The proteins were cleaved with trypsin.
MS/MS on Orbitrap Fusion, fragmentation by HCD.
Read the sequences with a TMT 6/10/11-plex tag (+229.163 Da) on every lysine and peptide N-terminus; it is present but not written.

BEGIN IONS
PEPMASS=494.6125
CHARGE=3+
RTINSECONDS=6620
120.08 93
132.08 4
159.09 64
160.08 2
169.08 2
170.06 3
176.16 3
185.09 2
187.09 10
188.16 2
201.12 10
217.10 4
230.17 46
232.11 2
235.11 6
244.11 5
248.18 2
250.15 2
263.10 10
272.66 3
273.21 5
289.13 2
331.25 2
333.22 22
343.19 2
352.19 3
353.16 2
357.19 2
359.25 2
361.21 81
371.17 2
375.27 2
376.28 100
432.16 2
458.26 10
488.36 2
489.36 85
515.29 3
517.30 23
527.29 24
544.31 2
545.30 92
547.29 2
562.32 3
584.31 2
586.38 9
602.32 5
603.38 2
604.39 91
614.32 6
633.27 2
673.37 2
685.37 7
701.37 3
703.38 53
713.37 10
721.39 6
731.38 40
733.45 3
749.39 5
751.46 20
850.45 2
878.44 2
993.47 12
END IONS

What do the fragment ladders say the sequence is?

Converting the precursor at m/z 494.6125 (3+) to neutral mass gives 1480.816 Da.

Reading the y ions from the C-terminus, with water plus a proton (19.018) as the start:
y1 376.28: +357.26 = K(+229.16)
y2 489.36: +113.08 = L/I
y3 604.39: +115.03 = D
y4 751.46: +147.07 = F
From the end of the y ladder to the whole peptide (MH+): 730.36 = a gap that this step does not resolve

b ions, from the N-terminus, starting at a proton (1.007):
b1 361.21: +360.20 = M with the terminal +229.16
b2 458.26: +97.05 = P
b3 545.30: +87.04 = S
b4 731.38: +186.08 = W
b5 878.44: +147.06 = F
b6 993.47: +115.03 = D
Last b ion to whole peptide (MH+, less water): 470.34 = a gap that could be K(+229.16) + L/I

The peptide comes out as MPSWFDLK, calculated mass 1480.815 Da. Caveat: nothing in these steps tells L from I.

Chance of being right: 99%
Annotated peaks: {"y1": 376.28, "y2": 489.36, "y3": 604.39, "y4": 751.46, "b1": 361.21, "b2": 458.26, "b3": 545.30, "b4": 731.38, "b5": 878.44, "b6": 993.47, "y1-NH3": 359.25, "y3-H2O": 586.38, "y4-H2O": 733.45, "b3-H2O": 527.29, "b4-H2O": 713.37, "a1": 333.22, "a3": 517.30, "a4": 703.38, "a5": 850.45, "internal PS": 185.09, "internal FD-CO": 235.11, "internal FD": 263.10, "internal PSW-H2O": 353.16, "internal PSW": 371.17, "internal PSWFD": 633.27, "imm F": 120.08, "imm W": 159.09, "intact tag": 230.17}